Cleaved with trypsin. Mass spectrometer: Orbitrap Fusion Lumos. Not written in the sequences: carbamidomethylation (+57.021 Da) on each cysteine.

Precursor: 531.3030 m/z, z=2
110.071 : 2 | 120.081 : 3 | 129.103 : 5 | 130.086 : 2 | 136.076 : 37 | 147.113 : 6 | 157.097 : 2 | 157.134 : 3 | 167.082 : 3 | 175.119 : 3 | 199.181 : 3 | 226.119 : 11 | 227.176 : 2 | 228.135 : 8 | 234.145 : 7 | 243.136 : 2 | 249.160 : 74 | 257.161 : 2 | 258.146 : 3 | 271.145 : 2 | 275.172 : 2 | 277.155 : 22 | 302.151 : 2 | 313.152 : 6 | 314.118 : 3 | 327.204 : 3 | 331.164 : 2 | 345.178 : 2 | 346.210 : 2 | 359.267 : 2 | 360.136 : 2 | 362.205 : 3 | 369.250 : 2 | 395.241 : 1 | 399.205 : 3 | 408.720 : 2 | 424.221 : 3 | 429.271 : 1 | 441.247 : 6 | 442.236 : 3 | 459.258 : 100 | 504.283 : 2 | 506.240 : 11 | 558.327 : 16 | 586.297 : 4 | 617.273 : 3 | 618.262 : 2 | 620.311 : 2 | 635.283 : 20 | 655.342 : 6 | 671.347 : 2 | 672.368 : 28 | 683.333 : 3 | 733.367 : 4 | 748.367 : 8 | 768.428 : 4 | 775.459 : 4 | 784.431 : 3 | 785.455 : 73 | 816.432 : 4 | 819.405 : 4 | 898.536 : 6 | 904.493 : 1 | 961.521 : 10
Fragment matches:
y1	147.113
y2	234.145
y3	362.205
y4	459.258
y5	558.327
y6	672.368
y7	785.455
y8	898.536
b2	277.155
b4	504.283
y1-H2O	129.103
y1-NH3	130.086
y3-NH3	345.178
y4-H2O	441.247
y4-NH3	442.236
y6-NH3	655.342
y7-NH3	768.428
a2	249.160
II-CO internal	199.181
PQ internal	226.119
II internal	227.176
IN internal	228.135
PQS internal	313.152
INV internal	327.204
imm. Y	136.076
Putative peptide: YIINVPQSK (prob. 99%)
Mass error: -0.2 ppm | Explained intensity: 76% | Bond coverage: 8 of 8 | Source protein: Uncharacterized protein (g.10496, A0A1B6FNT3) | Position in protein: 360-368 | Precursor neutral mass: 1060.591 Da | Residues the ladder does not order: none